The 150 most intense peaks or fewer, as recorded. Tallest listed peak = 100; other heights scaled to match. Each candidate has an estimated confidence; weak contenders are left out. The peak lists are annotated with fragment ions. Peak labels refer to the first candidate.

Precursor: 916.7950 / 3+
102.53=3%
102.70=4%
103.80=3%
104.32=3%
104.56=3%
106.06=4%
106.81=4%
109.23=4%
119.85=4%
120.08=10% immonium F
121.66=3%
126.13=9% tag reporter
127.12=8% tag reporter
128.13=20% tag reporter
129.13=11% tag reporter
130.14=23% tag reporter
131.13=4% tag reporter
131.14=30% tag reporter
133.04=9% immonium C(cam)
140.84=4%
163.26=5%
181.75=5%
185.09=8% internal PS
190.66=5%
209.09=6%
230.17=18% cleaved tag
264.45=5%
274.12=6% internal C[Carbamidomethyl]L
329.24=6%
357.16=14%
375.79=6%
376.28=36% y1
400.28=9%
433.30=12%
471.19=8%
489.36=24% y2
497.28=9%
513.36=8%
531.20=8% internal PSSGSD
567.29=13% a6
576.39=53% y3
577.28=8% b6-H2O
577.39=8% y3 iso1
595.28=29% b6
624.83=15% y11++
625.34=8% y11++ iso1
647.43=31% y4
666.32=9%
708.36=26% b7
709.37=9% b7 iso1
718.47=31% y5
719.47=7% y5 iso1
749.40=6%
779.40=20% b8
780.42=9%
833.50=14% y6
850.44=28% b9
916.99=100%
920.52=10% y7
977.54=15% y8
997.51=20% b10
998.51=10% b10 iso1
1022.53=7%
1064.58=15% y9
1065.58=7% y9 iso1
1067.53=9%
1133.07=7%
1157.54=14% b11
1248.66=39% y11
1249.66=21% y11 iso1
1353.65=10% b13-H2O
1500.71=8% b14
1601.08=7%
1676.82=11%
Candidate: LASGEHIAAFC[Carbamidomethyl]LTEPSSGSDAASIK[TMT6plex]
Confidence: almost certain
Mods: carbamidomethylation on C11 and a TMT 6/10/11-plex tag on K25
Monoisotopic mass: 2747.3639 Da
Precursor mass error: -0.3 ppm
Intensity explained: 70%
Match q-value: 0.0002
Precursor neutral mass: 2747.363 Da
Order taken from the database: L1-H6, L12-E14, P15-S16

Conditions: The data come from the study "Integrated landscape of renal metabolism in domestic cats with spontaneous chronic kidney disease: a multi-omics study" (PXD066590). The material is from Felis catus. Experimental condition: material: kidney medulla. Proteolytic enzyme: trypsin. Instrument of acquisition: Orbitrap Fusion Lumos.